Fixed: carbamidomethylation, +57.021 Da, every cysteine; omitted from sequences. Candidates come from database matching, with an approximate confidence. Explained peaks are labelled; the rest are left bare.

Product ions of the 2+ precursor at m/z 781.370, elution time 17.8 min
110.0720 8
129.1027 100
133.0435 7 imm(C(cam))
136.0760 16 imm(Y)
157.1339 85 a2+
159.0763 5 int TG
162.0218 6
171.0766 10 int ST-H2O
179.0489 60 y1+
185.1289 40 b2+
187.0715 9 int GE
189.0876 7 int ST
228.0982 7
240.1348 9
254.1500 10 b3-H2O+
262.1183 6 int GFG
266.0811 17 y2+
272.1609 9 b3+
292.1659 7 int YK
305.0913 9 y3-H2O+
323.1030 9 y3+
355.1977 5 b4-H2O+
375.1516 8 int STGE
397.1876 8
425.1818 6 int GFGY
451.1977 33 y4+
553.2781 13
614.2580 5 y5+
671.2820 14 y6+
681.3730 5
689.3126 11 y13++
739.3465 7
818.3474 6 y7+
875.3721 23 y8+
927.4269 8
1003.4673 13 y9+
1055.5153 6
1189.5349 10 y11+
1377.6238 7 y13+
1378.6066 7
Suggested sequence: ALSTGEKGFGYKGSC
Assignment confidence: secure, 99%
Alternatives: n/a
Bonds covered: 12 of 14
Protein match: Peptidyl-prolyl cis-trans isomerase A (PPIA, P62937)
Location: 38-52
Organism: Homo sapiens
Observed mass: 1560.725 Da
Order not shown by the fragments: A1-L2, G5-E6

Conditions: The sample originates from Homo sapiens. The sample: material: peripheral blood mononuclear cells; treatment: inflammatory stimulation plus dexamethasone; extract: cytoplasmic proteins. Ion dissociation was performed by HCD.